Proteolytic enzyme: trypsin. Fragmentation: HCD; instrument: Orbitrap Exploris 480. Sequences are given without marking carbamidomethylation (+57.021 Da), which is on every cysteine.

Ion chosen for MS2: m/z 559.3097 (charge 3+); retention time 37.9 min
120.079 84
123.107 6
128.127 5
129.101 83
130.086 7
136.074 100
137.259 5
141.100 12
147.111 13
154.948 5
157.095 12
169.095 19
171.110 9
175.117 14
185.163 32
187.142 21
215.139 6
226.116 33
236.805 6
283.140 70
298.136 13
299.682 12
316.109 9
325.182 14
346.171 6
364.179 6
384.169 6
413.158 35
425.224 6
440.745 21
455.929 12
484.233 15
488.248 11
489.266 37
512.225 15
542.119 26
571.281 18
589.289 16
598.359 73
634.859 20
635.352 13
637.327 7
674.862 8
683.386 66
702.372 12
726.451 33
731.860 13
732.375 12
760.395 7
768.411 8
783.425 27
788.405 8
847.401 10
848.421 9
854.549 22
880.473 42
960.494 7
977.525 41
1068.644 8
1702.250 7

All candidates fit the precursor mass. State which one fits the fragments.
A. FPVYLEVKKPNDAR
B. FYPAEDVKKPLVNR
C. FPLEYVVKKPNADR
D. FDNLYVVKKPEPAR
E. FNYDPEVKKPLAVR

B, peptide FYPAEDVKKPLVNR.

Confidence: 99%
Peak assignments: 175.117 -> y1 | 598.359 -> y5 | 299.682 -> y5++ | 726.451 -> y6 | 854.549 -> y7 | 1068.644 -> y9 | 634.859 -> y11++ | 683.386 -> y12++ | 455.929 -> y12+++ | 674.862 -> y12-NH3++ | 283.140 -> a2 | 298.136 -> PAE internal | 316.109 -> AED internal | 413.158 -> PAED internal | 512.225 -> PAEDV internal | 120.079 -> F immonium | 136.074 -> Y immonium